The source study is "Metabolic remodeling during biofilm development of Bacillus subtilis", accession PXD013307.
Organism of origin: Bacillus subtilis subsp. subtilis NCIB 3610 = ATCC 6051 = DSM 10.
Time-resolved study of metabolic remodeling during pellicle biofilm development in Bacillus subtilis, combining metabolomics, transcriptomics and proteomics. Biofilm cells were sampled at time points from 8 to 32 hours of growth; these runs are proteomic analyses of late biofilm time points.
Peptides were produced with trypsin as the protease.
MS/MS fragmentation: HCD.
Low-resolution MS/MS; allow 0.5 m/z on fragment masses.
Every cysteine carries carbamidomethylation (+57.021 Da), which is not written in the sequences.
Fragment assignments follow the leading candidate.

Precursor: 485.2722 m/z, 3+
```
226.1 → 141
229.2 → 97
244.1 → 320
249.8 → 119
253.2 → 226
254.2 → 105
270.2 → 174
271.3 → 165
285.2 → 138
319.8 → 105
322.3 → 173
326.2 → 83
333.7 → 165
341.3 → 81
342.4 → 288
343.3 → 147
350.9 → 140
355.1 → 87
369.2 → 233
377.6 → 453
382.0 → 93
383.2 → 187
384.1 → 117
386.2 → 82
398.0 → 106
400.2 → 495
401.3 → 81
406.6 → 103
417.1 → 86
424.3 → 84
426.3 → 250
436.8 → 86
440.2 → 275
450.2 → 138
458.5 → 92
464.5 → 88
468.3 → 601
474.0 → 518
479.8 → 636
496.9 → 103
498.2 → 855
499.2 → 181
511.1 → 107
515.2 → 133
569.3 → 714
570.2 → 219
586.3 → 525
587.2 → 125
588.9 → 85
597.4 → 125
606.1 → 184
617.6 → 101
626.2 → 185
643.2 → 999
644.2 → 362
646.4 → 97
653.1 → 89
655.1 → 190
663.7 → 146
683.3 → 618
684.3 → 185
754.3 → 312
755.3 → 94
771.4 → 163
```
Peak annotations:
- 244.1: y_2 +PK
- 400.2: y_3 +R
- 586.3: y_4 +W
- 643.2: y_5 +G
- 771.4: y_6 +Q
- 386.2: y_6++
- 270.2: b_2 +LR
- 383.2: b_3 +L
- 498.2: b_4 +D
- 249.8: b_4++
- 569.3: b_5 +A
- 285.2: b_5++
- 683.3: b_6 +N
- 342.4: b_6++
- 226.1: y_2-H2O
- 626.2: y_5-NH3
- 401.3: y_3 isotope
- 499.2: b_4 isotope
- 570.2: b_5 isotope
- 587.2: y_4 isotope
- 644.2: y_5 isotope
- 684.3: b_6 isotope
Sequence: LRLDANQGWRPK
Assignment confidence: very high
Calculated mass: 1452.7950 Da | Cleavages seen: 9 of 11 | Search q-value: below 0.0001 | Taxon: Bacillus subtilis | Measured neutral mass: 1452.795 Da | Residues the ladder does not order: L1-R2, P11-K12